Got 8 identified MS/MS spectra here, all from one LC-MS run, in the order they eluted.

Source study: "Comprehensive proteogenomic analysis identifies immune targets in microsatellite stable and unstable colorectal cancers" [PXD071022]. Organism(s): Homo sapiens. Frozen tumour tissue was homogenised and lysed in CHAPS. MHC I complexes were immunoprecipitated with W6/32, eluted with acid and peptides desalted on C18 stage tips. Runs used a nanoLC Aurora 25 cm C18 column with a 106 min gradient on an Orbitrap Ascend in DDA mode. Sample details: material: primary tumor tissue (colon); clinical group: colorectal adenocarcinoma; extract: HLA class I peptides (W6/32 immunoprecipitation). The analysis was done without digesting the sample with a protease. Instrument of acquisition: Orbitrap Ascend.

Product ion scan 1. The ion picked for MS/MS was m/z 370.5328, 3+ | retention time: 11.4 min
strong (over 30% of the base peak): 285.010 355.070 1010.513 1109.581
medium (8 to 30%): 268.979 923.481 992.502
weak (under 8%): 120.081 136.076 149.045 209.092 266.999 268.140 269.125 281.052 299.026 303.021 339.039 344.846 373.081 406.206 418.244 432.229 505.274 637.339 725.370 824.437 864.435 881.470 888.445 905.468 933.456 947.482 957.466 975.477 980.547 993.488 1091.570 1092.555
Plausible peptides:
  ERYRSGRSV: fairly high
Precursor error: +2.5 ppm; Bond coverage: 6 of 8; Measured neutral mass: 1108.577 Da
Peak annotations:
418.244	y4
505.274	y5
824.437	y7
980.547	y8
905.468	b7
992.502	b8
268.140	b2-H2O
269.125	b2-NH3
888.445	b7-NH3
975.477	b8-NH3
1109.581	p
136.076	Imm-Y

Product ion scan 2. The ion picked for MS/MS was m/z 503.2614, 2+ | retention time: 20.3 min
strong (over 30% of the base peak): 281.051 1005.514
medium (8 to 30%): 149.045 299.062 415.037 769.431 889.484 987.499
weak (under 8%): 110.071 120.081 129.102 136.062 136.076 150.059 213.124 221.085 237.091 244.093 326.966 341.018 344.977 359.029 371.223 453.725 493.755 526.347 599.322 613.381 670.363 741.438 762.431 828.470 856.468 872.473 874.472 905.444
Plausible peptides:
  DQARKAVSM: fairly high
Precursor error: +0.9 ppm; Bond coverage: 5 of 8; Measured neutral mass: 1004.508 Da
Peak annotations:
150.059	y1
237.091	y2
762.431	y7
244.093	b2
599.322	b5
670.363	b6
769.431	b7
856.468	b8
872.473	y8-H2O
741.438	a7
828.470	a8
1005.514	p

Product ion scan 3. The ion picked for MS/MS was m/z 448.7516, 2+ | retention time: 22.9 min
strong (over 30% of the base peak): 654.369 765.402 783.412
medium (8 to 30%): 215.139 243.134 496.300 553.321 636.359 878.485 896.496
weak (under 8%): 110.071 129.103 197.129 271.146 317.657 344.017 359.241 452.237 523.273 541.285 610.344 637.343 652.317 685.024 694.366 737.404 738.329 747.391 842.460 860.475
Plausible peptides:
  LETGHRAL: high
Precursor error: +1.2 ppm; Bond coverage: 7 of 7; Measured neutral mass: 895.489 Da
Peak annotations:
359.241	y3
496.300	y4
553.321	y5
654.369	y6
783.412	y7
243.134	b2
694.366	b6
765.402	b7
636.359	y6-H2O
637.343	y6-NH3
747.391	b7-H2O
215.139	a2
737.404	a7
896.496	p
452.237	internal TGHR
110.071	Imm-H

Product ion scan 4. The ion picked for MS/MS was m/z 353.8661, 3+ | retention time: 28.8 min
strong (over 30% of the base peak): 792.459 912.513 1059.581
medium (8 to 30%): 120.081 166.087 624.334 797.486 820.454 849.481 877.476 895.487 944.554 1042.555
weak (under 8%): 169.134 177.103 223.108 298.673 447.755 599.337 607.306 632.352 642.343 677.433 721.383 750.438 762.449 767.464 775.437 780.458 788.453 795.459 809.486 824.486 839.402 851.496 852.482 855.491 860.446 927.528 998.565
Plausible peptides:
  DRRGRPVGF: high
Precursor error: +2.9 ppm; Bond coverage: 5 of 8; Measured neutral mass: 1058.576 Da
Peak annotations:
166.087	y1
223.108	y2
632.352	y6
788.453	y7
944.554	y8
447.755	b8²⁺
927.528	y8-NH3
624.334	b5-NH3
721.383	b6-NH3
820.454	b7-NH3
877.476	b8-NH3
1059.581	p
120.081	Imm-F

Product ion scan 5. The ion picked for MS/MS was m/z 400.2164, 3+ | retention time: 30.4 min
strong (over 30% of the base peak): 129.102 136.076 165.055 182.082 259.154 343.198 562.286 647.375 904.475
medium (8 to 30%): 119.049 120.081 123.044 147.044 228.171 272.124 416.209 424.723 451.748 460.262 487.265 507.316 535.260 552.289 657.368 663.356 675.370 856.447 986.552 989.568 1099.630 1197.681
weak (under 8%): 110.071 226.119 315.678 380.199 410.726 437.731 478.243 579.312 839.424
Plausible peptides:
  RSYAGKNAVAY-(-0.98): fairly high
Precursor error: +1.6 ppm; Bond coverage: 4 of 10; Measured neutral mass: 1197.627 Da
Peak annotations:
478.243	b4
535.260	b5
663.356	b6
424.723	b8²⁺
380.199	b7-H2O²⁺
416.209	b8-NH3²⁺
136.076	Imm-Y

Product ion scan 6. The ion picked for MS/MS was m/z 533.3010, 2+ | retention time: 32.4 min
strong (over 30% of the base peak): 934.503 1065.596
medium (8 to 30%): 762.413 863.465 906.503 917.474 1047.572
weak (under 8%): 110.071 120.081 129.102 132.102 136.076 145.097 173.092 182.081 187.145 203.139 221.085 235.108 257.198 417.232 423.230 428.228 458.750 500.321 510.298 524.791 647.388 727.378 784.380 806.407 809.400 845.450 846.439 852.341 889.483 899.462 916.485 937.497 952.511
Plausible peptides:
  KKKDFDTAL: high
Precursor error: +0.8 ppm; Bond coverage: 7 of 8; Measured neutral mass: 1064.587 Da
Peak annotations:
132.102	y1
203.139	y2
809.400	y7
937.497	y8
257.198	b2
500.321	b4
647.388	b5
762.413	b6
863.465	b7
934.503	b8
845.450	b7-H2O
846.439	b7-NH3
423.230	b7-H2O²⁺
916.485	b8-H2O
917.474	b8-NH3
458.750	b8-H2O²⁺
906.503	a8
524.791	p-NH3²⁺
1065.596	p
145.097	internal TA-CO
173.092	internal TA
120.081	Imm-F

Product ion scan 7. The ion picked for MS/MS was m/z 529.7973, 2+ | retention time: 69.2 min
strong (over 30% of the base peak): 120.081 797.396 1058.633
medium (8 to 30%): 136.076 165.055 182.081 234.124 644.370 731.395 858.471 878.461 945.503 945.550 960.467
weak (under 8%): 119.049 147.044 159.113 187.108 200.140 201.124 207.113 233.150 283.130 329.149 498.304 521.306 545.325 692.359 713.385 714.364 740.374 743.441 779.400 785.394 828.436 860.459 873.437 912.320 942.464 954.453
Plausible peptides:
  ISDVLQRDL: fairly high
Precursor error: +3.1 ppm; Bond coverage: 4 of 8; Measured neutral mass: 1057.580 Da
Peak annotations:
644.370	y5
743.441	y6
858.471	y7
945.503	y8
201.124	b2
Probably co-isolated: VSDKTLSFY, charge 2, m/z 530.27; its peaks: y1 182.081, b2 187.108, y2 329.149, b7 731.395, y7 873.437, b8 878.461, y8 960.467

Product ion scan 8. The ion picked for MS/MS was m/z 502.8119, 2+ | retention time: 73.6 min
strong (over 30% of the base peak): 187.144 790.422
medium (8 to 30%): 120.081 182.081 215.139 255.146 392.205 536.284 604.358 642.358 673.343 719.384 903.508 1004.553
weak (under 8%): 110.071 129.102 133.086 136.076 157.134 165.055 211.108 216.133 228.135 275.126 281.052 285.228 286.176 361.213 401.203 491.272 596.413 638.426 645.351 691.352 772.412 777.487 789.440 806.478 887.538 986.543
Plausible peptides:
  VQAGKILLY: fairly high
Precursor error: +2.6 ppm; Bond coverage: 2 of 8; Measured neutral mass: 1003.609 Da
Peak annotations:
182.081	y1
777.487	y7
228.135	b2
211.108	b2-NH3
136.076	Imm-Y
Probably co-isolated: TLADLVHHV, charge 2, m/z 502.78; its peaks: b2 215.139, y2 255.146, b3 286.176, y3 392.205, b4 401.203, y4 491.272, y5 604.358, y6 719.384, y7 790.422, y8 903.508